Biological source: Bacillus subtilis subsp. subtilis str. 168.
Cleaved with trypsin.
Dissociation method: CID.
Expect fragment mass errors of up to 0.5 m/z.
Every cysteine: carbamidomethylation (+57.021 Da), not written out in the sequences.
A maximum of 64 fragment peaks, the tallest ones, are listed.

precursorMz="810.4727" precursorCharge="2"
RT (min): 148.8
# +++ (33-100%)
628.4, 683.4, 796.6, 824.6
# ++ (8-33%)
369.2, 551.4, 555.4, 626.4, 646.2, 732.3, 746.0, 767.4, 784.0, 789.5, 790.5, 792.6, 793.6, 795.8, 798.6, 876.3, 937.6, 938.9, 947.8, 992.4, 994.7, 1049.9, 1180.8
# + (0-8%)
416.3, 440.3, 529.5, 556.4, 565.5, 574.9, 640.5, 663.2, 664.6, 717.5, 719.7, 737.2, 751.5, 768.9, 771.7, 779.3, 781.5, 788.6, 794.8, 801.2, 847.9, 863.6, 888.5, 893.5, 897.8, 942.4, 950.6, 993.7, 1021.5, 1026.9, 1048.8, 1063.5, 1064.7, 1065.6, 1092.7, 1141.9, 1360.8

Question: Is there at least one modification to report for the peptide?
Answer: Yes, it has carbamylation on the N-terminus.

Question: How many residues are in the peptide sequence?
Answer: 16 residues.

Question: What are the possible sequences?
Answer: [+43.0058]-IVIADAGLPVPDGVLK - fairly confident, 90%

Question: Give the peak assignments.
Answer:
369.2	b3
416.3	y4
440.3	b4
555.4	b5
626.4	b6
628.4	y6
683.4	b7
732.3	y15^2
796.6	b8
824.6	y8
893.5	b9
937.6	y9
994.7	y10
1065.6	y11
1180.8	y12
1360.8	b14